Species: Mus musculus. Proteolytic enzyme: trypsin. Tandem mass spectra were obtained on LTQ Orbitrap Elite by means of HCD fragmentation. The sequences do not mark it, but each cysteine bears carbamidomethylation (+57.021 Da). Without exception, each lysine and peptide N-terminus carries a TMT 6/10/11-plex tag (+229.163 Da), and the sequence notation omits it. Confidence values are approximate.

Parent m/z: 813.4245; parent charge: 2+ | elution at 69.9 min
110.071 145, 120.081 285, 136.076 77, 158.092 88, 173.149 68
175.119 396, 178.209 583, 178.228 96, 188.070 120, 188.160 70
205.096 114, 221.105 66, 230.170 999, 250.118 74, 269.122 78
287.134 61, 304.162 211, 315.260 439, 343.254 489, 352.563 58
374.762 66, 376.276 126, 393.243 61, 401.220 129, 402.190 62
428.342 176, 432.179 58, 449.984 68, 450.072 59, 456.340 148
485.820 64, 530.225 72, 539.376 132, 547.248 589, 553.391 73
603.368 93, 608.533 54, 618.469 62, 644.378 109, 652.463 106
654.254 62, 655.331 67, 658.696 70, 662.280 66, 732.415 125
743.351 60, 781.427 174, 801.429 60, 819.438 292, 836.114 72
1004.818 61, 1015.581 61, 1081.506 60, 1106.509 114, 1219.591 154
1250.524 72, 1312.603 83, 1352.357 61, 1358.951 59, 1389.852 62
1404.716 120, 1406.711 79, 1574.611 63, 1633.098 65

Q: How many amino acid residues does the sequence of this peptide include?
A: The peptide is 12 residues long.

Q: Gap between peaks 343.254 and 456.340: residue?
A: Gap 113.086: leucine or isoleucine (L/I), residue mass 113.084.

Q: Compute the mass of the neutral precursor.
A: First m/z − 1.00728, then × 2: 1624.834 Da.

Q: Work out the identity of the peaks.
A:
- 120.08: F immonium
- 158.09: y1-NH3
- 175.12: y1
- 230.17: intact tag
- 287.13: y2-NH3
- 304.16: y2
- 315.26: a1
- 343.25: b1
- 428.34: a2
- 456.34: b2
- 530.23: y5-NH3
- 539.38: b3-CH4SO
- 547.25: y5
- 603.37: b3
- 652.46: b4-CH4SO
- 662.28: y6
- 781.43: precursor-CH4SO^2
- 1106.51: y10-CH4SO
- 1219.59: y11-CH4SO

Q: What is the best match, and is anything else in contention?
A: IIM(+15.99)LFTDGGEER
Probability: 99%